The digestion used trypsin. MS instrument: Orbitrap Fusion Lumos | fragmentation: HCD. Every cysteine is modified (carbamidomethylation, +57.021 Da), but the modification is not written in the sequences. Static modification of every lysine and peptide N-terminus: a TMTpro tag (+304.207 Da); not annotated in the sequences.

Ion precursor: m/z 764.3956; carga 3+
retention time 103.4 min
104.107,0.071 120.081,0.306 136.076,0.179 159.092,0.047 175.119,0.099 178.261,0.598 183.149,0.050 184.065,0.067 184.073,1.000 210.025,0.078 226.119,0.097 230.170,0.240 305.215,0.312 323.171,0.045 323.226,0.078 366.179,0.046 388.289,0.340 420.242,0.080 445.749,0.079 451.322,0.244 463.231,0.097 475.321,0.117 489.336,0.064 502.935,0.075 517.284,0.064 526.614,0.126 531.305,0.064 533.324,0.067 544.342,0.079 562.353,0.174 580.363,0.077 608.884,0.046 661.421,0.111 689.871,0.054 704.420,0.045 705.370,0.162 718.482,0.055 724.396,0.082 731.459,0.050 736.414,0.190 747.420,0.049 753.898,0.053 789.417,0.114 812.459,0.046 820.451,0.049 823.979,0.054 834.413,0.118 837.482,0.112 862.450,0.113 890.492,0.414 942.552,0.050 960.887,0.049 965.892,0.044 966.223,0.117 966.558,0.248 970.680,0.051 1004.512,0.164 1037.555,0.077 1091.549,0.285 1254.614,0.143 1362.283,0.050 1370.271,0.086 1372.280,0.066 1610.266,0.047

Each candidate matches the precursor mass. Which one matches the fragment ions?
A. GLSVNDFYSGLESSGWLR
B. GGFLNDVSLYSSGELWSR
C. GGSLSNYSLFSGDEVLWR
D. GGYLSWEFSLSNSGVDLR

A

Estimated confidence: firm
Labelled peaks: y1 (175.119) | y4 (531.305) | y6 (705.370) | y7 (834.413) | y9 (1004.512) | y10 (1091.549) | y11 (1254.614) | b2 (475.321) | b3 (562.353) | b4 (661.421) | b6 (890.492) | b7 (1037.555) | b3-H2O (544.342) | imm(F) (120.081) | imm(Y) (136.076) | imm(W) (159.092) | cleaved tag (305.215)